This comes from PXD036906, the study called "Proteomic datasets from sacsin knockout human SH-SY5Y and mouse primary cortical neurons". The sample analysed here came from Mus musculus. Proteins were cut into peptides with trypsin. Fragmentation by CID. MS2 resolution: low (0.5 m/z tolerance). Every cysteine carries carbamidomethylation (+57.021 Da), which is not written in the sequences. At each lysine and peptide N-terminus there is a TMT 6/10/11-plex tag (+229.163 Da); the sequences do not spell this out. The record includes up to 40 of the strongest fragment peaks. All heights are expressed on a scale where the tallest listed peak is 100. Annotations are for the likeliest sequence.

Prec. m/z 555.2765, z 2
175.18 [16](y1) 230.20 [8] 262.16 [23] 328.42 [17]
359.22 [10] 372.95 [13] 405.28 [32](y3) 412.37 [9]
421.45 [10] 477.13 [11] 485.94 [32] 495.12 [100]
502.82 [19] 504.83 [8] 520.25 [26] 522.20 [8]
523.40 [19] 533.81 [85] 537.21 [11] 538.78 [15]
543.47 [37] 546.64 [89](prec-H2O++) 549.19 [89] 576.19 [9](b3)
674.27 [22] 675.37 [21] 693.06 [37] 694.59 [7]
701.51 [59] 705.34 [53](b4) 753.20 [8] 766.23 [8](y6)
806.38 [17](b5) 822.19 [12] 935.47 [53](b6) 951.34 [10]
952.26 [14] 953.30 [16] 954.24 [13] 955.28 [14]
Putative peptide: NTMETER
Estimated confidence: very high, 98%
Mods: only the fixed ones | Elemental formula: C41[13C]4H77N12[15N]O17S | Monoisotopic mass: 1108.5386 Da | Error: -0.1 ppm | Cleavages seen: 5 of 6 | Protein: Golgb1 protein (Golgb1, B2RWW2) | Location: 316-322 | Taxon: Mus musculus | Measured neutral mass: 1108.538 Da